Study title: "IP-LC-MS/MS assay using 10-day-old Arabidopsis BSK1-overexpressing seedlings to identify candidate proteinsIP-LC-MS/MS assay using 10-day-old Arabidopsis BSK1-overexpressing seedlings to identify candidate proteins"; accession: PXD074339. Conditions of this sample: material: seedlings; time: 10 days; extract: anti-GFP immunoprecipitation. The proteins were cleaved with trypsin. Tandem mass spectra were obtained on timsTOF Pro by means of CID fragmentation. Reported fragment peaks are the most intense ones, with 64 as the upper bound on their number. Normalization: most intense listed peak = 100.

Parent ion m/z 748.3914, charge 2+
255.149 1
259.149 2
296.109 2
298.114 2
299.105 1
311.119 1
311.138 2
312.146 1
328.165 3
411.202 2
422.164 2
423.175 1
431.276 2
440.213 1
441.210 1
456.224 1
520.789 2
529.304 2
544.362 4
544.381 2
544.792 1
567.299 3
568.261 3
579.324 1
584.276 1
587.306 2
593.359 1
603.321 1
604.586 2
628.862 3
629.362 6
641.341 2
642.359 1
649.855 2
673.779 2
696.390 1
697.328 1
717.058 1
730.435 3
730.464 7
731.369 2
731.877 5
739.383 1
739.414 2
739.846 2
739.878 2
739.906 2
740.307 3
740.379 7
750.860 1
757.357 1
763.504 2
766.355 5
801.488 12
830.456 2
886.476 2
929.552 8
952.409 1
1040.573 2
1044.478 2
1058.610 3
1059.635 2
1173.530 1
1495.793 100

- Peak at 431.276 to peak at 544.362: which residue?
  The gap is 113.086, which matches leucine or isoleucine (L/I), residue mass 113.084.

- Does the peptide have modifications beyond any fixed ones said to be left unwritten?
  Yes, the peptide has cyclisation to pyroglutamate on the N-terminus.

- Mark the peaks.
  m/z 431.276: y(3) +QKR
m/z 544.362: y(4) +L
m/z 801.488: y(6) +AW
m/z 529.304: y(8)^2+ +QQ
m/z 311.138: b(3) +[Gln->pyro-Glu]-QQA
m/z 766.355: b(7)
m/z 1040.573: y(8)-17
m/z 520.789: y(8)-17^2+
m/z 1495.793: precursor

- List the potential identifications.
  [Gln->pyro-Glu]-QQAQQQAWLQKR
ID confidence: 0.99

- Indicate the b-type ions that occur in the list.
  b3 and b7.